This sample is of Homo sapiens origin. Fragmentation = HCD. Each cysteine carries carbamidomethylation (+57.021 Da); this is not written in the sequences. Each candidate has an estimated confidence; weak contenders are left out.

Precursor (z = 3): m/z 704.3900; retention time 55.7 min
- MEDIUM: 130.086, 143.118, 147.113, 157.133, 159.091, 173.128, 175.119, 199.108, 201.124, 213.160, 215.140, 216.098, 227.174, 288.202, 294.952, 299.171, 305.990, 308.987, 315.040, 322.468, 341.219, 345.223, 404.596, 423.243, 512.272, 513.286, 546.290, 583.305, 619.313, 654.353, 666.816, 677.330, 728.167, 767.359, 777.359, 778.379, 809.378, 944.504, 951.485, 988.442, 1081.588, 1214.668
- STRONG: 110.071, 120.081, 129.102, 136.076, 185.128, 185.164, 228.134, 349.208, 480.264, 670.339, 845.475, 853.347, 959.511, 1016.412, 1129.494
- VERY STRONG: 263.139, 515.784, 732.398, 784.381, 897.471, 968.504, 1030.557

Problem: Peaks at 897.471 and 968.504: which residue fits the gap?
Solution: They sit 71.033 apart, and that matches alanine (A) (residue mass 71.037).

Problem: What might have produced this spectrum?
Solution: KTM[Oxidation]ELLINAIAINSAYTTK
Match probability: 90%
Alternative assignments: none found

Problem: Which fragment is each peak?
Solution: y9 (968.50), y7 (784.38), b9 2+ (515.78), b6 (732.40), b9 (1030.56), y8 (897.47), b7 (845.48), y1-H2O (129.10), Y immonium (136.08), b8 (959.51), y3 (349.21), int. IN (228.13), y6 (670.34), b8 2+ (480.26), int. AI (185.13), y1 (147.11), y4 (512.27), y5 (583.31), y10 (1081.59), b11 (1214.67), y9-NH3 (951.49), int. INA (299.17), y7-NH3 (767.36), int. AI-CO (157.13), b5 (619.31), b7 2+ (423.24), int. LIN (341.22), y1-NH3 (130.09), int. LL (227.17)